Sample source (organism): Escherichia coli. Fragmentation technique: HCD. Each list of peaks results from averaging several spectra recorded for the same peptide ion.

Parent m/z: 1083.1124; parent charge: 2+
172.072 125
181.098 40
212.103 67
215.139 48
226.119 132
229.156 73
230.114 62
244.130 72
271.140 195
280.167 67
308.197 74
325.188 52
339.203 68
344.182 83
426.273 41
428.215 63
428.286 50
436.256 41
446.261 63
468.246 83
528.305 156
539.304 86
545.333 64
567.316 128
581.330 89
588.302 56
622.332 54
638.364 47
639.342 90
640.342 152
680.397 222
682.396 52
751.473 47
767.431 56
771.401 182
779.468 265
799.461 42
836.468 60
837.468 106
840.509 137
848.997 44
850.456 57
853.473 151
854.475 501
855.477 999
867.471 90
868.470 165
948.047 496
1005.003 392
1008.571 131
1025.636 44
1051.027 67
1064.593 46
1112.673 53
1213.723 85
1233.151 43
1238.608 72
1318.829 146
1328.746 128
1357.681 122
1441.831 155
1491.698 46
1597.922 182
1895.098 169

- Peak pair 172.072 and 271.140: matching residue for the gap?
  That is a gap of 99.068, so it matches valine (V) (residue mass 99.068).

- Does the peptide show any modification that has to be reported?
  The answer is no.

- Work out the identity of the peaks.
  446.261	y4
545.333	y5
1025.636	y10
1112.673	y11
1213.723	y12
1328.746	y13
1441.831	y14
1597.922	y16
799.461	y16++
848.997	y17++
1895.098	y19
948.047	y19++
172.072	b2
271.140	b3
244.130	y2-H2O
528.305	y5-NH3

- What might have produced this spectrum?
  NGVPTVGVIDTSGKPVVVALDK (99%)

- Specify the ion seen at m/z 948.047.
  You are looking at y19++ at m/z 948.047, which corresponds to the last 19 residues (PTVGVIDTSGKPVVVALDK), charge 2+.